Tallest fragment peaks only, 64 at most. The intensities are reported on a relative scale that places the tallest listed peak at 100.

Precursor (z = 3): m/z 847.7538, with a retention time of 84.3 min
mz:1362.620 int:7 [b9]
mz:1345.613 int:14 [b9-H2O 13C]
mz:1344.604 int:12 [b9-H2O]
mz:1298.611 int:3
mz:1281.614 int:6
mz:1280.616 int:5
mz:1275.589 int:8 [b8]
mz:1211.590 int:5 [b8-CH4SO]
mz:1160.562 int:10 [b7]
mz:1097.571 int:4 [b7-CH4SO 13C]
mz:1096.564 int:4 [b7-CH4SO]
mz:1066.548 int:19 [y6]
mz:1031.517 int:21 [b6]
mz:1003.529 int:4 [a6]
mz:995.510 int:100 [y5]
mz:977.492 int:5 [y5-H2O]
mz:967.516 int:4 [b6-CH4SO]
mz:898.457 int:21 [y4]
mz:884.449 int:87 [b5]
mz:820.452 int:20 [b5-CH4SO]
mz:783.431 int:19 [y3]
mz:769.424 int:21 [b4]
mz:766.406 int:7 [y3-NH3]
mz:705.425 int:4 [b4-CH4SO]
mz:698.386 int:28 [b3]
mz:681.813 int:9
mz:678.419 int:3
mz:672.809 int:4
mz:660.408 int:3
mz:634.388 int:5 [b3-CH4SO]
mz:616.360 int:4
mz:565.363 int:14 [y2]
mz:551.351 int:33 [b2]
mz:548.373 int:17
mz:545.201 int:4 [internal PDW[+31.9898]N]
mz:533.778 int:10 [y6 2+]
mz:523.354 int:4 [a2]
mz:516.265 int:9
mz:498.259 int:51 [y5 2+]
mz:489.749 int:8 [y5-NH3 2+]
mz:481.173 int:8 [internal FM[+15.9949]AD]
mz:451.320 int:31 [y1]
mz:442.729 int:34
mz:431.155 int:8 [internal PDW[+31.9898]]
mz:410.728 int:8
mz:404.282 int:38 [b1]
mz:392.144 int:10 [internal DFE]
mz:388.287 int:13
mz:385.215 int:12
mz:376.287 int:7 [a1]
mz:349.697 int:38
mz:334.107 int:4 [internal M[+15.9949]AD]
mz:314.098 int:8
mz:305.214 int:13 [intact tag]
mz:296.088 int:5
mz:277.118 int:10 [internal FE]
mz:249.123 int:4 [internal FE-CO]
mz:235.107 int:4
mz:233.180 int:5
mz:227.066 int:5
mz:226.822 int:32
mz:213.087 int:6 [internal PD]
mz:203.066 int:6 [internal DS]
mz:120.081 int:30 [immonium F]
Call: [+304.2071]-VFM[+15.9949]ADFEDSLAPDW[+31.9898]NK[+304.2071] (prob. 0.90)
Modifications: a TMTpro tag on the N-terminus, oxidation on M3, dioxidation on W14 and a TMTpro tag on K16; Elemental formula: C102[13C]14H171N21[15N]4O36S; Theoretical neutral mass: 2540.2390 Da; Error: +0.2 ppm; Intensity explained: 76%; Cleavages seen: 15 of 15; Residues the ladder does not order: none

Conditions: Digested with trypsin. For these measurements the instrument was Orbitrap Fusion Lumos.